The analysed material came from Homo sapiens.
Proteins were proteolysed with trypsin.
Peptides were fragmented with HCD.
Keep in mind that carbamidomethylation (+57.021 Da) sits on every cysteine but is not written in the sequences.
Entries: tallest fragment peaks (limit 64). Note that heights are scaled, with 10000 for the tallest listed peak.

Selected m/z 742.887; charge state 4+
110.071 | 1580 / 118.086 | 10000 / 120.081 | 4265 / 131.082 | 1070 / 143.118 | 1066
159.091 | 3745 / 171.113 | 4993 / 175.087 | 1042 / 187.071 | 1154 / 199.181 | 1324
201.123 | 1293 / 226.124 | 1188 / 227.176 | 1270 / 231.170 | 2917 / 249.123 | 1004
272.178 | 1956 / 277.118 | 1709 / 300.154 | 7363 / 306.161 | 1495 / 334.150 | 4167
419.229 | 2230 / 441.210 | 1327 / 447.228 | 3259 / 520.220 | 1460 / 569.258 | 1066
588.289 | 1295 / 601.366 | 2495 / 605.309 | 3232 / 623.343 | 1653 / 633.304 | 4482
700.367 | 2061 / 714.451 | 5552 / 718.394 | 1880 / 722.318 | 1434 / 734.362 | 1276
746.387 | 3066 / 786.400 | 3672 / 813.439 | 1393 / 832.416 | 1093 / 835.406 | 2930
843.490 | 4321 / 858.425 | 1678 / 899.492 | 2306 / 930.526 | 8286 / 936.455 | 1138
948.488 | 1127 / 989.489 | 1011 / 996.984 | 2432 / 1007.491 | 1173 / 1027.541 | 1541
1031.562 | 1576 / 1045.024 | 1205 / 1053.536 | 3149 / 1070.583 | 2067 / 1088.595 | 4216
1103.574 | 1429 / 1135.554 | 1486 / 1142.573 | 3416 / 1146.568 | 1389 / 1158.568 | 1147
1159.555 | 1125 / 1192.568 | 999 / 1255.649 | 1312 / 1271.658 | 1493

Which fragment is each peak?
y1 +V (118.09); y2 +L (231.17); y5 +RVD (601.37); y6 +L (714.45); y7 +E (843.49); y8 +S (930.53); y10 +GT (1088.60); b2 +LG (171.11); b3 +E (300.15); b4 +F (447.23); b5 +W (633.30); b6 +L (746.39); y10-18 (1070.58); b15-18^2+ (832.42); a2 (143.12); a4 (419.23); a5 (605.31); a6 (718.39); internal GE (187.07); internal EF-28 (249.12); internal EF (277.12); internal GEFW (520.22); imm. H (110.07); imm. F (120.08); imm. W (159.09)

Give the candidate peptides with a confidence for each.
LGEFWLGNDNIHALTAQGTSELRVDLV [near certain]

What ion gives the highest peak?
m/z 118.086 corresponds to y1, i.e. the last residue (V), charge 1+.

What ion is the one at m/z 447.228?
m/z 447.228 corresponds to b4, i.e. the first 4 residues (LGEF), charge 1+.

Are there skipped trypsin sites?
Total missed: 1 (after R23).

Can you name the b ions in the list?
b2, b3, b4, b5 and b6.